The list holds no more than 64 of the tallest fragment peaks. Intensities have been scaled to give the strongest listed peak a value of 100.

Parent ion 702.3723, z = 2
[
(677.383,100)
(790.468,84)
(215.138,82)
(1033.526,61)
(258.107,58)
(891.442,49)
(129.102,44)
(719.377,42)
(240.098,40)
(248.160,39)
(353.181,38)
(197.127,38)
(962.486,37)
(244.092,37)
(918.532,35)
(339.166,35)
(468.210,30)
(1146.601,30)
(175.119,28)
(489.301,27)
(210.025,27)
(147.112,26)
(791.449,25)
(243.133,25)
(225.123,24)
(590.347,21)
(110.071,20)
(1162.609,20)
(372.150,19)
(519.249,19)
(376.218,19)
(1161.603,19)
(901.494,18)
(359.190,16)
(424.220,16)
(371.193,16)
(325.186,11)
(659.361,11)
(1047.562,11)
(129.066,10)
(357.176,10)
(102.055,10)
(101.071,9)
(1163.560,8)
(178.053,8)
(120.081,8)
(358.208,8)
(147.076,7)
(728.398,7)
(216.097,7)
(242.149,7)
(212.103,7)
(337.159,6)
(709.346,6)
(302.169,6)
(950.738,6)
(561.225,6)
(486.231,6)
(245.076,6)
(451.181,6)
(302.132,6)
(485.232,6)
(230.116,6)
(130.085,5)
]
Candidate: ELNEQLSTLQTK
Conf.: very high
PTMs: none
Chemical formula: C59H102N16O23
Theoretical neutral mass: 1402.7304 Da
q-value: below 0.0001
Protein: Peptidyl-dipeptidase Dcp (RAM_23615, A0A9R0NYY4)
Location: 161-172
Assignments: 101.071: Imm-Q; 102.055: a1; 129.102: y1-H2O; 130.085: y1-NH3; 147.112: y1; 215.138: a2; 216.097: internal-NE-CO; 225.123: b2-H2O; 242.149: internal-QL; 243.133: b2; 244.092: internal-NE; 248.160: y2; 302.169: internal-LST; 339.166: b3-H2O; 357.176: b3; 358.208: y3-H2O; 359.190: y3-NH3; 372.150: internal-NEQ; 376.218: y3; 468.210: b4-H2O; 485.232: internal-LNEQ; 489.301: y4; 590.347: y5; 659.361: y6-H2O; 677.383: y6; 709.346: b6-H2O; 790.468: y7; 901.494: y8-NH3; 918.532: y8; 1047.562: y9; 1161.603: y10; 1162.609: y10 iso1
Probable co-eluting peptide: EQIAATASISAADR/2 at m/z 702.36, with 175.119: y1; 258.107: b2; 371.193: b3; 519.249: y5; 962.486: y10; 1033.526: y11; 1146.601: y12

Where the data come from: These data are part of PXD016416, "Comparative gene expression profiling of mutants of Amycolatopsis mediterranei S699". The origin of the sample is Amycolatopsis mediterranei S699. Cells lysed in SDS/DTT buffer with heat-freeze cycles and bead beating, acetone/TCA precipitation, trypsin digestion (in-solution or in-gel), nanoLC C18 reversed-phase with data-dependent MS/MS on an Orbitrap. Conditions of this sample: material: cells. Digested with trypsin. MS instrument: Q Exactive.